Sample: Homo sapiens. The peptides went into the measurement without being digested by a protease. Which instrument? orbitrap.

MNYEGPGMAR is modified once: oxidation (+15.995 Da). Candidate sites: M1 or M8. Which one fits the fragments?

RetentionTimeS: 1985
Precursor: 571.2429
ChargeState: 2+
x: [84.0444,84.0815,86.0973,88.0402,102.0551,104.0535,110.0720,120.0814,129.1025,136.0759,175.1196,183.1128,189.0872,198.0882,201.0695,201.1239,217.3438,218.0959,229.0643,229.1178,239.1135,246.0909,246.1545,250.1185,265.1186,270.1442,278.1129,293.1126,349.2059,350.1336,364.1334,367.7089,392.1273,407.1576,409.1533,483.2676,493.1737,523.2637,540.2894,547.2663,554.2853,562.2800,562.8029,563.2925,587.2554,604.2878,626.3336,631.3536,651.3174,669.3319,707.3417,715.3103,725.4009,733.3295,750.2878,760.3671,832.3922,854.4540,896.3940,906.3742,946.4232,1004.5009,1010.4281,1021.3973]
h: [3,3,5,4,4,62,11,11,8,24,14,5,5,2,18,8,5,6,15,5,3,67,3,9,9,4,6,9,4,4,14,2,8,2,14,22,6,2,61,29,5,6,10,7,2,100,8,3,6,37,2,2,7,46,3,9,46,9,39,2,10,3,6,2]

For b2 at 246.0909, y6 at 604.2878 and y7 at 733.3295, M8 gives a match and placement on M1 gives none. Localized to M8: MNYEGPGM[+15.9949]AR.

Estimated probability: 99%
Ions assigned: {"175.1196": "y1", "246.1545": "y2", "547.2663": "y5", "604.2878": "y6", "733.3295": "y7", "896.3940": "y8", "1010.4281": "y9", "246.0909": "b2", "409.1533": "b3", "483.2676": "y5-CH4SO", "540.2894": "y6-CH4SO", "587.2554": "y6-NH3", "669.3319": "y7-CH4SO", "832.3922": "y8-CH4SO", "229.0643": "b2-NH3", "392.1273": "b3-NH3", "218.0959": "a2", "250.1185": "internal NY-CO", "265.1186": "internal YE-CO", "278.1129": "internal NY", "293.1126": "internal YE", "350.1336": "internal YEG", "407.1576": "internal NYE", "84.0444": "E-H2O immonium", "102.0551": "E immonium", "104.0535": "M immonium", "136.0759": "Y immonium"}